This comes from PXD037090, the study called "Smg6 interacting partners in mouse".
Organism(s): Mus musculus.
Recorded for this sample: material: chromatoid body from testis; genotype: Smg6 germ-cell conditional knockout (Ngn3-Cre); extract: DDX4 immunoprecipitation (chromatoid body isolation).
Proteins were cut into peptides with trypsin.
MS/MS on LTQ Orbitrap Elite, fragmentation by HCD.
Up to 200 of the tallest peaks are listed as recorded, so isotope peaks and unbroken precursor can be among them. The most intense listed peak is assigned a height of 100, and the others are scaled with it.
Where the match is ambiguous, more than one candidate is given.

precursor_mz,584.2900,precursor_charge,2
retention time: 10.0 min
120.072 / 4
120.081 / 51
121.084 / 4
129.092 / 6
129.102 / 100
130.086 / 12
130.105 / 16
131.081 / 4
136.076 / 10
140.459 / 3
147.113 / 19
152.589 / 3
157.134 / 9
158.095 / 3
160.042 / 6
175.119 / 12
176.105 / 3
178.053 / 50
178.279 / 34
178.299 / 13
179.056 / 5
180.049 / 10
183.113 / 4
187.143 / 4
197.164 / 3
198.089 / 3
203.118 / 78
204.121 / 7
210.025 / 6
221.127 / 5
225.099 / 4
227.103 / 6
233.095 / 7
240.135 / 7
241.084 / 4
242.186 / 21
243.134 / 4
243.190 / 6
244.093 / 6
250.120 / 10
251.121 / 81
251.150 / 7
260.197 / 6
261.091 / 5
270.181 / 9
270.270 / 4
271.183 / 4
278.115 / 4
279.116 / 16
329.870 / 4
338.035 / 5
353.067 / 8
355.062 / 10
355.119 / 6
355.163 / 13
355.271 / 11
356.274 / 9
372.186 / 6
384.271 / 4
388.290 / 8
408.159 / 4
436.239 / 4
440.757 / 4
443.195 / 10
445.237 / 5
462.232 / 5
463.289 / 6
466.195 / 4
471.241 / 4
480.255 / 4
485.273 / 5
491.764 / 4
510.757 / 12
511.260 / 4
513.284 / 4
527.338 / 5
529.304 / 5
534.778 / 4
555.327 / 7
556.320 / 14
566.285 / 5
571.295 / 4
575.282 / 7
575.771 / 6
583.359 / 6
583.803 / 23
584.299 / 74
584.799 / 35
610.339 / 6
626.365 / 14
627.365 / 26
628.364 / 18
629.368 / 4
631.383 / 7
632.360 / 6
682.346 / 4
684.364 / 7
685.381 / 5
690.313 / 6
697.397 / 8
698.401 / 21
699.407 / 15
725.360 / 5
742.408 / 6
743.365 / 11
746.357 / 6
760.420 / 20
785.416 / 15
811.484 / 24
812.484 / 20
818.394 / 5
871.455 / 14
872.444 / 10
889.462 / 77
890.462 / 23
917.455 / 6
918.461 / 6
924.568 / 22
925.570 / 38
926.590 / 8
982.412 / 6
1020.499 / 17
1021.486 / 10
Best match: FMEENEKLK 0.99
Modified residues: none | Formula: C51H82N12O17S | Precursor error: +1.1 ppm | Matched intensity: 36% | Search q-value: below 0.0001 | From protein: B-cell receptor-associated protein 29 (Bcap29, Q61334) | Taxon: Mus musculus | Order taken from the database: N5-E6
Marked peaks: 120.081 immonium F, 121.084 immonium F isotope, 129.102 y(1)-H2O, 130.086 y(1)-NH3, 130.105 y(1)-H2O isotope, 147.113 y(1), 242.186 y(2)-H2O, 243.190 y(2)-H2O isotope, 251.121 a(2), 260.197 y(2), 279.116 b(2), 372.186 NEK internal, 388.290 y(3), 408.159 b(3), 445.237 y(7) 2+, 485.273 NEKL internal, 510.757 y(8) 2+, 511.260 y(8) 2+ isotope, 575.282 precursor-H2O 2+, 575.771 precursor-NH3 2+, 631.383 y(5), 742.408 y(6)-H2O, 760.420 y(6), 871.455 y(7)-H2O, 872.444 y(7)-NH3, 889.462 y(7), 890.462 y(7) isotope, 1020.499 y(8)